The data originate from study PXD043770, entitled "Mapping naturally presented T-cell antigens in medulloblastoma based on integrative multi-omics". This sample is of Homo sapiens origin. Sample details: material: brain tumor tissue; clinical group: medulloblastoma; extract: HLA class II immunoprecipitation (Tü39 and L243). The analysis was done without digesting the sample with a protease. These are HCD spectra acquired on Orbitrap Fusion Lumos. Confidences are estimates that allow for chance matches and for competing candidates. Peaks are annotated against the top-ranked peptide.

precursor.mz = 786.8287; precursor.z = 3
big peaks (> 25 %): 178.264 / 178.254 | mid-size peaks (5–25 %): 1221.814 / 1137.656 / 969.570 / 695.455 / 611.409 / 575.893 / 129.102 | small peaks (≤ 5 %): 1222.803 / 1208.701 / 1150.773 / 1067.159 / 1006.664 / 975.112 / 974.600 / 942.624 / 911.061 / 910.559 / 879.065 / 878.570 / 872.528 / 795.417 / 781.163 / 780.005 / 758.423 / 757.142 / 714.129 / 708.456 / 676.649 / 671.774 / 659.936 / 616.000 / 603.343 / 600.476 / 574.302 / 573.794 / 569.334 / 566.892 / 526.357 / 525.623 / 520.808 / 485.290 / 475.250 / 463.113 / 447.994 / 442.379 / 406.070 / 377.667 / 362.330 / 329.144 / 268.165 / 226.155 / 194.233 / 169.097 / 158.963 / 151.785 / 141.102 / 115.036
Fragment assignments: b2 (226.155); internal-VAP (268.165); y3-H2O (329.144); y4 (475.250); y9^2 (485.290); y10^2 (520.808); b10^2 (526.357); b11-H2O^2 (566.892); y11^2 (569.334); b11^2 (575.893); y5 (603.343); b12^2 (611.409); b13^2 (659.936); b14^2 (695.455); y8 (872.528); b18^2 (878.570); b18^2 isotope (879.065); y18^2 (910.559); b19^2 (942.624); y9 (969.570); y19^2 (974.600); b20^2 (1006.664); y21^2 (1067.159); y11 (1137.656); b11 (1150.773); y12 (1208.701); b12 (1221.814)
Proposed sequence: PKGKKAKGKKVAPAPAVVKKQEA - confident, 99%
Modified residues: none
Theoretical neutral mass: 2357.4635 Da
Explained intensity: 36%
Backbone bonds with an ion: 12 of 22
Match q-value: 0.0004
Protein: Large ribosomal subunit protein eL8 (RPL7A, P62424)
Protein positions: 2-24
Taxon: Homo sapiens
Measured neutral mass: 2357.464 Da
Residues whose order the peaks leave open: P1-K2, G3-K4, A6-K10, A16-V18, Q21-A23